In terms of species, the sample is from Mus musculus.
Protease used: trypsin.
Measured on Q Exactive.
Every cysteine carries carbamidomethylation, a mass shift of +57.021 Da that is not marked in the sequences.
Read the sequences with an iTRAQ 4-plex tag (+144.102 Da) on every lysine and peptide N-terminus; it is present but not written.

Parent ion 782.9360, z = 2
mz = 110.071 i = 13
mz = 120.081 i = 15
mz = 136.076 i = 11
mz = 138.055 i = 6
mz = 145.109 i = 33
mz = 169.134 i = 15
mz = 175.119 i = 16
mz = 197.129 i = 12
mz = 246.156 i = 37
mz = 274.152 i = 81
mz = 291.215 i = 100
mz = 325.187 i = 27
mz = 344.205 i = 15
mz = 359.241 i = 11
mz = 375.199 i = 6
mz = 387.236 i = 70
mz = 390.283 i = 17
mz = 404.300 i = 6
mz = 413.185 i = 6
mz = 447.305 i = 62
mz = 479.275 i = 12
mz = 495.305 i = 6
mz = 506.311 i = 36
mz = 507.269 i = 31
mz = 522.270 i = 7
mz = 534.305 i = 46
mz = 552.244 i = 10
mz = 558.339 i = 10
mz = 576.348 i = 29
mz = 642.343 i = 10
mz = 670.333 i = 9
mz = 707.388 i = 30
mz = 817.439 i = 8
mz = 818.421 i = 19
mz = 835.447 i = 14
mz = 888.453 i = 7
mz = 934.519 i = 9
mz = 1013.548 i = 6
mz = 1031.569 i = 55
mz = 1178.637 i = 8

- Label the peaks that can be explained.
  291.215 (y1 +K); 390.283 (y2 +V); 447.305 (y3 +G); 576.348 (y4 +E); 707.388 (y5 +M); 835.447 (y6 +Q); 934.519 (y7 +V); 1031.569 (y8 +P); 1178.637 (y9 +F); 274.152 (b1 +E); 387.236 (b2 +L); 534.305 (b3 +F); 558.339 (y4-H2O); 817.439 (y6-H2O); 818.421 (y6-NH3); 246.156 (a1); 359.241 (a2); 506.311 (a3); 169.134 (internal-PV-CO); 197.129 (internal-PV); 325.187 (internal-PVQ); 120.081 (imm. F); 145.109 (cleaved tag)

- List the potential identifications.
  ELFPVQMEGVK
How sure: secure, 99%

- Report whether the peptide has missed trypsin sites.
  No missed sites.

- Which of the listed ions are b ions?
  b1, b2 and b3.

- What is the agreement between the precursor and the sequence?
  theoretical_mz=782.9360; error=0.0 ppm.